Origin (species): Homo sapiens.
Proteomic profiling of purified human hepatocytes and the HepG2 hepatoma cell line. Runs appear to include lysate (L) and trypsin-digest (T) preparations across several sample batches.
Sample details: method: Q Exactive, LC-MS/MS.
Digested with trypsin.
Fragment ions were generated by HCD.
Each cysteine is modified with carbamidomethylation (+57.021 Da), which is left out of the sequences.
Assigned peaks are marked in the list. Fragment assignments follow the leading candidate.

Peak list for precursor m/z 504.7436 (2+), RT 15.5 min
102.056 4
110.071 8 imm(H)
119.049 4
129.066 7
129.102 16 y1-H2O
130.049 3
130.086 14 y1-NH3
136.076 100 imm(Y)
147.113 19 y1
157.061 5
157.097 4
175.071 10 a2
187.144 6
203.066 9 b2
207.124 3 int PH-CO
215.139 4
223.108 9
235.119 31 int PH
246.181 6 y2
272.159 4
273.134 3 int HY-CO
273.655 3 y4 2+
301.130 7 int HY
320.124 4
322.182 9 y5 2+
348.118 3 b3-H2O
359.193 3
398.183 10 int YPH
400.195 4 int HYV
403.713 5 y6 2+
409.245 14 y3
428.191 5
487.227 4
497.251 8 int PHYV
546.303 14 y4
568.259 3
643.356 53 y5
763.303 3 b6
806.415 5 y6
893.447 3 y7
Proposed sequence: N(+0.98)SYPHYVK
Conf.: 0.99
PTMs: deamidation on N1; Precursor error: +1.4 ppm; Cleavages seen: 7 of 7; Species: Homo sapiens; Observed mass: 1007.473 Da; Residues whose order the peaks leave open: none